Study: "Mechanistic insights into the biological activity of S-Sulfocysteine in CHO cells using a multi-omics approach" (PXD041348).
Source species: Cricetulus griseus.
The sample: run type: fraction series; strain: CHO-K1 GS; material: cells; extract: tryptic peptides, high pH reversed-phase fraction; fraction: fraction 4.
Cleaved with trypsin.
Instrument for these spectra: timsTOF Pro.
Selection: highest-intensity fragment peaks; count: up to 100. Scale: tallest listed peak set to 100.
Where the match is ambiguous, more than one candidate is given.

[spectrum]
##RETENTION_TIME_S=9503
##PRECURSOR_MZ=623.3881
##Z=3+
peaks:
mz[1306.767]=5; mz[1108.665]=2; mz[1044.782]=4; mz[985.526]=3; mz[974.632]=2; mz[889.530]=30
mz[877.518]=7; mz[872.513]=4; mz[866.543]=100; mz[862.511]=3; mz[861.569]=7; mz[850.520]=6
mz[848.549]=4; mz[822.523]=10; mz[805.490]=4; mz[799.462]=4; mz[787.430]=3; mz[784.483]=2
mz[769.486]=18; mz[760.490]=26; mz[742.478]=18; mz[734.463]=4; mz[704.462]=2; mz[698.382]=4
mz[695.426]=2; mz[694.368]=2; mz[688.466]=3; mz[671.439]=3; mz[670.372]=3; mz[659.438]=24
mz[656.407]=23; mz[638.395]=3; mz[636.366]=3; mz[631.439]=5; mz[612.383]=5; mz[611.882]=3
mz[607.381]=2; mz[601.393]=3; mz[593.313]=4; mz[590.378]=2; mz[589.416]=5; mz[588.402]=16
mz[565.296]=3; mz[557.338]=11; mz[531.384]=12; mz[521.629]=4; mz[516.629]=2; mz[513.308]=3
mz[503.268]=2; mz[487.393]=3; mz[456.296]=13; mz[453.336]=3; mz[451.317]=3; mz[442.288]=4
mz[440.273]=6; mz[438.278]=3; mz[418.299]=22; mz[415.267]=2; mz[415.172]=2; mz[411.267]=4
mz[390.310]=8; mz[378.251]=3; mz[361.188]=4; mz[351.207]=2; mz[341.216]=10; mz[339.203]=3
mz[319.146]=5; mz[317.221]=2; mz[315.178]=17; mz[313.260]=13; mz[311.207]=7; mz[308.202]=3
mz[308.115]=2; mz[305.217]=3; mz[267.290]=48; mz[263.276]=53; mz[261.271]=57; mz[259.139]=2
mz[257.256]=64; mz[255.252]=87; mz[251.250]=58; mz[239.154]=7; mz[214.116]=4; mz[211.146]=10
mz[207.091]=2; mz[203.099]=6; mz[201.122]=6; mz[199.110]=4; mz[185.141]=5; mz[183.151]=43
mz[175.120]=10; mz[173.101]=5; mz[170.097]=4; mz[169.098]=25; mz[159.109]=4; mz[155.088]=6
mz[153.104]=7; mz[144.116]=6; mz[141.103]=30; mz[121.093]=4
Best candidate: (+304.21)-LLGATELPIVTPALR 99%
Modifications: a TMTpro tag on the N-terminus | Molecular formula: C80[13C]7H151N19[15N]2O23 | Calculated monoisotopic mass: 1867.1467 Da | Precursor mass error: -2.3 ppm | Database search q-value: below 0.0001 | Protein: Importin subunit alpha (Kpna2, G3HCT1) | Position in protein: 301-315
Matched peaks: y1+ +R 175.12, y4+ +PAL 456.30, y5+ +T 557.34, y6+ +V 656.41, y7+ +I 769.49, y8+ +P 866.54, y10+ +EL 1108.67, b1+ +(+304.21)-L 418.30, b2+ +L 531.38, b3+ +G 588.40, b4+ +A 659.44, b5+ +T 760.49, b6+ +E 889.53, y4-H2O+ 438.28, y6-H2O+ 638.40, y8-H2O+ 848.55, b5-H2O+ 742.48, a1+ 390.31